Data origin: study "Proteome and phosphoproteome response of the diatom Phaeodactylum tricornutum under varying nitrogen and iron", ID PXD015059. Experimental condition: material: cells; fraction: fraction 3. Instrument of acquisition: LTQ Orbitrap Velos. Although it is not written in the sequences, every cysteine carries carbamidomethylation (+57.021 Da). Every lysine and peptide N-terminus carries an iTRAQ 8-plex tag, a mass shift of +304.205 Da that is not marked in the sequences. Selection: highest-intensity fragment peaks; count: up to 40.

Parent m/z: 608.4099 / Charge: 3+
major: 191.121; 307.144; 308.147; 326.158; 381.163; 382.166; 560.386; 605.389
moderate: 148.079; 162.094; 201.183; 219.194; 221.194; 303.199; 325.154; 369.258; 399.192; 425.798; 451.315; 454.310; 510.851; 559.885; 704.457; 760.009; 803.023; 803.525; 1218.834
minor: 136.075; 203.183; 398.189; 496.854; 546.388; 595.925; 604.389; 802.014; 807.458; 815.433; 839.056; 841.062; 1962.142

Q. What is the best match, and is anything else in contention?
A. KLGLVVPGK
Probability: 99%

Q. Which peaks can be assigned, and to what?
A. 605.389: y(3), 560.386: b(5)^2, 510.851: b(4)^2, 451.315: y(1), 303.199: y(3)^2, 704.457: y(4), 803.525: y(5), 1218.834: b(6), 425.798: b(2)^2, 454.310: b(3)^2, 369.258: b(1)^2

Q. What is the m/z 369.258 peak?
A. The peak at m/z 369.258 belongs to b(1)^2, i.e. the first residue (K), charge 2+.

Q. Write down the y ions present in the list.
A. y1, y3, y4 and y5.

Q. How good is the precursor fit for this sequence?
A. Referenced to the computed m/z of 608.4130, the error is -5.1 ppm.

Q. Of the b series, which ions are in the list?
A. b1, b2, b3, b4, b5 and b6.